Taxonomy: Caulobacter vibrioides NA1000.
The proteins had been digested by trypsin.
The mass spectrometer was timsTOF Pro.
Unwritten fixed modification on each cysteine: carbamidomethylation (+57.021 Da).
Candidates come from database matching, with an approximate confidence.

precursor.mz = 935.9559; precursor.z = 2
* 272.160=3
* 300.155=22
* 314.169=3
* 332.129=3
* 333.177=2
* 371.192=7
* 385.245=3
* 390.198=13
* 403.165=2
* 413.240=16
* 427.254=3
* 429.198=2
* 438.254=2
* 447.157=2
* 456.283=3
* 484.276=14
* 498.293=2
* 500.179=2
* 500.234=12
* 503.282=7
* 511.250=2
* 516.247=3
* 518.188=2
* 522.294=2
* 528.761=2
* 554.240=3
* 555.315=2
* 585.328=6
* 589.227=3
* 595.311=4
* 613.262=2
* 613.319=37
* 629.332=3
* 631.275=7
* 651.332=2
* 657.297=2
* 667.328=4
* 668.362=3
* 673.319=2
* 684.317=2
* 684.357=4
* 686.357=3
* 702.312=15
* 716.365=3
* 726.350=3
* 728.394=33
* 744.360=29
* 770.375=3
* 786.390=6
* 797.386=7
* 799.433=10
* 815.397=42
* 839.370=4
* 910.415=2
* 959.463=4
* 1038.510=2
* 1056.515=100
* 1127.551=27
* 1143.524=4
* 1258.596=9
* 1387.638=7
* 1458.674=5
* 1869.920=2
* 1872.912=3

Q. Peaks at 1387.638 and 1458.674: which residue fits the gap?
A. They sit 71.036 apart, and that matches alanine (A) (residue mass 71.037).

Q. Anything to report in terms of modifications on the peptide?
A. The answer is no.

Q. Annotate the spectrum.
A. 333.177 is y3 | 390.198 is y4 | 503.282 is y5 | 728.394 is y8 | 799.433 is y9 | 959.463 is y10 | 1056.515 is y11 | 528.761 is y11++ | 1127.551 is y12 | 1258.596 is y13 | 1387.638 is y14 | 1458.674 is y15 | 300.155 is b3 | 413.240 is b4 | 484.276 is b5 | 613.319 is b6 | 744.360 is b7 | 815.397 is b8 | 1143.524 is b11 | 1038.510 is y11-H2O | 595.311 is b6-H2O | 726.350 is b7-H2O | 797.386 is b8-H2O | 272.160 is a3 | 385.245 is a4 | 456.283 is a5 | 585.328 is a6 | 716.365 is a7 | 314.169 is internal-IAE | 332.129 is internal-AEM | 403.165 is internal-AEMA | 427.254 is internal-LIAE | 511.250 is internal-PGAIGD | 554.240 is internal-PCAPGA

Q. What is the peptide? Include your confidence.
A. DALIAEMAPCAPGAIGDAK
Est. probability: 0.99

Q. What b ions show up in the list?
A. b3, b4, b5, b6, b7, b8 and b11.

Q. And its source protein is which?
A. Methylglutaconyl-CoA hydratase (CCNA_02251, A0A0H3CA75), residues 212 to 230.

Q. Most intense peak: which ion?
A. m/z 1056.515 is y11: the last 11 residues (PCAPGAIGDAK), charge 1+.

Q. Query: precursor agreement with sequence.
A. Theoretical m/z 935.9555; mass error +0.4 ppm.